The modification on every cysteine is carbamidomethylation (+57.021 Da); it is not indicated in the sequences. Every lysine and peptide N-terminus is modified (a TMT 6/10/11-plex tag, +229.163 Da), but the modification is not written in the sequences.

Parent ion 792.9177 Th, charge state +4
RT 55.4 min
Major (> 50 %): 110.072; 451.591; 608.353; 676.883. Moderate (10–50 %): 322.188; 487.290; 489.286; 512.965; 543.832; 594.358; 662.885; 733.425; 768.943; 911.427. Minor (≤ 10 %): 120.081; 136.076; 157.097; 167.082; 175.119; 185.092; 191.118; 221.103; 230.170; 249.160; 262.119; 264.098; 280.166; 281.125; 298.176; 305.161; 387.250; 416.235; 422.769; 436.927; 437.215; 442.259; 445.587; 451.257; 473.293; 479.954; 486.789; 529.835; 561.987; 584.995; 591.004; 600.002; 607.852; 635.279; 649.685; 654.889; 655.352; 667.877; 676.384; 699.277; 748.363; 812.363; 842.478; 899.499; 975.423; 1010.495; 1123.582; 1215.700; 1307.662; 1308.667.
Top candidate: ADKAELEHIAFNPSLVYLM(+15.99)DDFR (high, 99%)
Elemental formula: C138[13C]8H224N32[15N]2O42S | Precursor mass error: +1.6 ppm | Share of listed intensity explained: 85% | Backbone bonds with an ion: 17 of 22 | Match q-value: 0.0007 | Protein match: Collagen alpha-3(VI) chain (Col6a3, E9PWQ3) | Residues: 780-802 | Species: Mus musculus | Measured neutral mass: 3167.642 Da
Labelled peaks: immonium H = 110.072 | immonium F = 120.081 | immonium Y = 136.076 | int. PS-CO = 157.097 | int. PS-H2O = 167.082 | y1 = 175.119 | int. PS = 185.092 | cleaved tag = 230.170 | int. FN = 262.119 | int. PSL-H2O = 280.166 | int. PSL = 298.176 | y2-NH3 = 305.161 | y2 = 322.188 | b3(2+) = 387.250 | b2 = 416.235 | b4(2+) = 422.769 | y3 = 437.215 | b8(3+) = 451.591 | int. DK = 473.293 | b5(2+) = 487.290 | b9(3+) = 489.286 | b10(3+) = 512.965 | b6(2+) = 543.832 | b11(3+) = 561.987 | b12(3+) = 600.002 | b7(2+) = 608.353 | y5-CH4SO = 635.279 | b8-H2O(2+) = 667.877 | b8(2+) = 676.883 | y5 = 699.277 | b9(2+) = 733.425 | y6-CH4SO = 748.363 | b10(2+) = 768.943 | y6 = 812.363 | b11(2+) = 842.478 | b12(2+) = 899.499 | y7-CH4SO = 911.427 | y7 = 975.423 | y8-CH4SO = 1010.495 | y9-CH4SO = 1123.582 | b7 = 1215.700 | y11-CH4SO = 1307.662 | y11-CH4SO isotope = 1308.667

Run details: Species: Mus musculus. The sample: strain: C57BL/6 background; material: tibialis anterior muscle; health: mixed: healthy and Duchenne muscular dystrophy models; multiplexed genotypes: wild type, mdx, mdx52 (3 mice each); fraction: IEF fraction 40. Enzymatic digestion was performed using trypsin. Spectra from Q Exactive, fragmentation method HCD.